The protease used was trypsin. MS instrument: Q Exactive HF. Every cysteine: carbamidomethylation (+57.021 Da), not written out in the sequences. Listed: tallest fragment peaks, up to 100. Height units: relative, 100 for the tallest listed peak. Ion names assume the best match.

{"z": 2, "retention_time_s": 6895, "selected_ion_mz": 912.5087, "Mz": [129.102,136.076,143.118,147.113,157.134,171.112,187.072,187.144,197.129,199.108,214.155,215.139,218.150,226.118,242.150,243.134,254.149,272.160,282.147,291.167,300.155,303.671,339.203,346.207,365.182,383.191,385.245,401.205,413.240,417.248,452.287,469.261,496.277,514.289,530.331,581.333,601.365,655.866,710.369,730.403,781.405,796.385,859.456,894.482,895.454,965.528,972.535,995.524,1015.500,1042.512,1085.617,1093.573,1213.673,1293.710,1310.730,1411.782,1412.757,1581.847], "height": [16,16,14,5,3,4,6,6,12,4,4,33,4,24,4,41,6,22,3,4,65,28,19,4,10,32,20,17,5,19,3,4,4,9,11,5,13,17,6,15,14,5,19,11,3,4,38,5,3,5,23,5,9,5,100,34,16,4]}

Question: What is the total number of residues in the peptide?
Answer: 17 amino acid residues.

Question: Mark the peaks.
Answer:
- y1-H2O, 129.102
- internal GI-CO, 143.118
- y1, 147.113
- internal GI, 171.112
- internal EG, 187.072
- internal TP, 199.108
- internal QI-CO, 214.155
- a2, 215.139
- y2, 218.150
- internal PQ, 226.118
- internal QI, 242.150
- b2, 243.134
- a3, 272.160
- b3-H2O, 282.147
- b3, 300.155
- internal PQI, 339.203
- y3, 346.207
- a4, 385.245
- internal EGIT, 401.205
- b4, 413.240
- y4, 417.248
- internal PQIL, 452.287
- b5-H2O, 496.277
- b5, 514.289
- y5, 530.331
- internal PQILE, 581.333
- y6, 601.365
- y12 2+, 655.866
- internal PQILEE, 710.369
- y7, 730.403
- y8, 859.456
- y9, 972.535
- y10, 1085.617
- y11, 1213.673
- y12-NH3, 1293.710
- y12, 1310.730
- y13, 1411.782

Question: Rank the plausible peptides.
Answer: IEGITPQILEEALAQAK
P(correct): 99%

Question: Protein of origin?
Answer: Polyribonucleotide nucleotidyltransferase (pnp, Q8DWB2), residues 514 to 530.

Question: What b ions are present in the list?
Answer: b2, b3, b4 and b5.

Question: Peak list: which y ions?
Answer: y1, y2, y3, y4, y5, y6, y7, y8, y9, y10, y11, y12 and y13.

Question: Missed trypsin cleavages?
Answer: Count: 0.